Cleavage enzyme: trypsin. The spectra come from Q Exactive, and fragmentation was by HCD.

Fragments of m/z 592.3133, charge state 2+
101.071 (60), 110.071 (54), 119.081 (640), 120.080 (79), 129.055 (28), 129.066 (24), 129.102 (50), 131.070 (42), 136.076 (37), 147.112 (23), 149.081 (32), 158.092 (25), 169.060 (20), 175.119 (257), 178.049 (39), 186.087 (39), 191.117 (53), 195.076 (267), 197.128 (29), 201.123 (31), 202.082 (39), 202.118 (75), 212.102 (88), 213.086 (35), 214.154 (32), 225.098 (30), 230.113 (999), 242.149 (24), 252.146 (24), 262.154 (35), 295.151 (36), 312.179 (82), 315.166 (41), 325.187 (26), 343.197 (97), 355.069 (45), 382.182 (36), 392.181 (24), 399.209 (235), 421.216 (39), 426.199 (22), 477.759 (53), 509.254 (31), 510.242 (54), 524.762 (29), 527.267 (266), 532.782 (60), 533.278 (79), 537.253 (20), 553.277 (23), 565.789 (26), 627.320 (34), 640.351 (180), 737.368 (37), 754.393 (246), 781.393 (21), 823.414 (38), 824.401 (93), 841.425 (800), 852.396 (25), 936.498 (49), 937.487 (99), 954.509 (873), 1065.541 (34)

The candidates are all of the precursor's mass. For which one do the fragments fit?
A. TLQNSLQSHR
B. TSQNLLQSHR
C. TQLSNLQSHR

Option: C; peptide: TQLSNLQSHR. b and y ions matched in the spectrum: 8 for A, 5 for B and 12 for C.

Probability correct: 0.99
Matched peaks: 175.119: y1 | 312.179: y2 | 399.209: y3 | 527.267: y4 | 640.351: y5 | 754.393: y6 | 841.425: y7 | 421.216: y7 2+ | 954.509: y8 | 477.759: y8 2+ | 230.113: b2 | 343.197: b3 | 158.092: y1-NH3 | 295.151: y2-NH3 | 382.182: y3-NH3 | 509.254: y4-H2O | 510.242: y4-NH3 | 737.368: y6-NH3 | 823.414: y7-H2O | 824.401: y7-NH3 | 936.498: y8-H2O | 937.487: y8-NH3 | 1065.541: y9-NH3 | 532.782: y9-H2O 2+ | 533.278: y9-NH3 2+ | 212.102: b2-H2O | 213.086: b2-NH3 | 325.187: b3-H2O | 202.118: a2 | 201.123: LS internal | 202.082: SN internal | 214.154: QL-CO internal | 225.098: SH internal | 242.149: QL internal | 315.166: LSN internal | 101.071: immonium Q | 110.071: immonium H